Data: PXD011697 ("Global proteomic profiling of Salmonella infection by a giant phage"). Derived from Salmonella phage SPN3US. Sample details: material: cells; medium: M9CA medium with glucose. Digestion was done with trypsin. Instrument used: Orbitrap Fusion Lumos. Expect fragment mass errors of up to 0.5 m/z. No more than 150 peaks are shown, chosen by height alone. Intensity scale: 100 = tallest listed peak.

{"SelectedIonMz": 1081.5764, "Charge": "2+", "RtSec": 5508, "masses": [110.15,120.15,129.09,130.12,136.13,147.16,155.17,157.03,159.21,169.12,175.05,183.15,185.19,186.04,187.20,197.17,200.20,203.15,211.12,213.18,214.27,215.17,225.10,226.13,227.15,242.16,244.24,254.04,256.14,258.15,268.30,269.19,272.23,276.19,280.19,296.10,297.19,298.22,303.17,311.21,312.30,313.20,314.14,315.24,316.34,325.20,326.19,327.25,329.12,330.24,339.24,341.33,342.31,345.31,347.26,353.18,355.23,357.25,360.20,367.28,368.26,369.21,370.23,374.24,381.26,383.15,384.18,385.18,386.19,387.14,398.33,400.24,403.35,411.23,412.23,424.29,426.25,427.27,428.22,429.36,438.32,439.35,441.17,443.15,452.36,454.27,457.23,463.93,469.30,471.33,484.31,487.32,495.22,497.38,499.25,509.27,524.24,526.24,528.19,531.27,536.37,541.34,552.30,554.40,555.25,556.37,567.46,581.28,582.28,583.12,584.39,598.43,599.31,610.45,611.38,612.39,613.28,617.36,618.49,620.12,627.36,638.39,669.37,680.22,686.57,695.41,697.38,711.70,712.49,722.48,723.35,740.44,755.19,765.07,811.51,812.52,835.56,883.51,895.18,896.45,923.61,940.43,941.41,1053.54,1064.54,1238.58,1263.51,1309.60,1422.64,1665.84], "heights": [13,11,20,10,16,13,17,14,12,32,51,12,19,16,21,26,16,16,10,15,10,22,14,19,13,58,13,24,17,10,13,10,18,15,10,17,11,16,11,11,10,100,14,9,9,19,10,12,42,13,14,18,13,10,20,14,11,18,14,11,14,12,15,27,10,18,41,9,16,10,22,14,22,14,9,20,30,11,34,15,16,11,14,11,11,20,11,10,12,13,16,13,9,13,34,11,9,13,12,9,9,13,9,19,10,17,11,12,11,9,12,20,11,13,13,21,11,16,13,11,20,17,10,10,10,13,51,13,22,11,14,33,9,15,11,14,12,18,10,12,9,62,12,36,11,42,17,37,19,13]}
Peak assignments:
175.05: y1 +R
276.19: y2 +T
347.26: y3 +A
484.31: y4 +H
598.43: y5 +N
697.38: y6 +V
812.52: y7 +D
883.51: y8 +A
940.43: y9 +G
1053.54: y10 +I
1238.58: y12 +GQ
1309.60: y13 +A
1665.84: y16 +GWI
242.16: b2 +IQ
313.20: b3 +A
426.25: b4 +L
497.38: b5 +A
554.40: b6 +G
740.44: b7 +W
258.15: y2-18
581.28: y5-17
225.10: b2-17
296.10: b3-17
536.37: b6-18
722.48: b7-18
723.35: b7-17
835.56: b8-18
469.30: a5
110.15: immonium H
159.21: immonium W
427.27: b4 M+1
941.41: y9 M+1
Putative IDs: {"IQALAGWIAGQIGADVNHATR": "firm"}
Mods: none
Molecular formula: C95H152N30O28
Calculated monoisotopic mass: 2161.1392 Da
Mass error: -0.5 ppm
Intensity explained: 32%
Bonds covered: 18 of 20
Neutral mass: 2161.138 Da
Stretches of unproven order: I1-Q2, G10-Q11